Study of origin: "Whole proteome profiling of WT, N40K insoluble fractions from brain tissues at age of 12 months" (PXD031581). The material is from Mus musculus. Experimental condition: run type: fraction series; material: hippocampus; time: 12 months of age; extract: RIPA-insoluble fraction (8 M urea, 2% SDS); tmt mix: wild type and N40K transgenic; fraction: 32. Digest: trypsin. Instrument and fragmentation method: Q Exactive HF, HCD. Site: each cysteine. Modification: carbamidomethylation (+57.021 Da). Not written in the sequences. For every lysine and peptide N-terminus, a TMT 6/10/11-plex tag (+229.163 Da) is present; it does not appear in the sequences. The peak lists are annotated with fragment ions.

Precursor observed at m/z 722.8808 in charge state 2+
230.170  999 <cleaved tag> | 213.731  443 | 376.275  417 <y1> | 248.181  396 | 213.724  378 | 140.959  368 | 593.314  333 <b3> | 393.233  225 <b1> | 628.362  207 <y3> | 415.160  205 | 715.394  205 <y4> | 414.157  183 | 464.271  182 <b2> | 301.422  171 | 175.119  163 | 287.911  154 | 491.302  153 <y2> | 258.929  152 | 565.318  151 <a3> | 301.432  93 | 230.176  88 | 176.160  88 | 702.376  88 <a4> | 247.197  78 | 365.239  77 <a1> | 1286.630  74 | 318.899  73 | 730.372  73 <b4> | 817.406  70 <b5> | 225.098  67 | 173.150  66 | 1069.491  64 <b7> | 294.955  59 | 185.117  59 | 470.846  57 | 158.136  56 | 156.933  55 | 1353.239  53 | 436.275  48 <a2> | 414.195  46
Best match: YAEHSHDK
Chance of being right: 0.99
Modified residues: only the fixed ones; Elemental formula: C58[13C]8H99N15[15N]2O19; Monoisotopic mass: 1443.7512 Da; Error: -2.9 ppm; Cleavages seen: 7 of 7; Order not fixed by the main ion series: none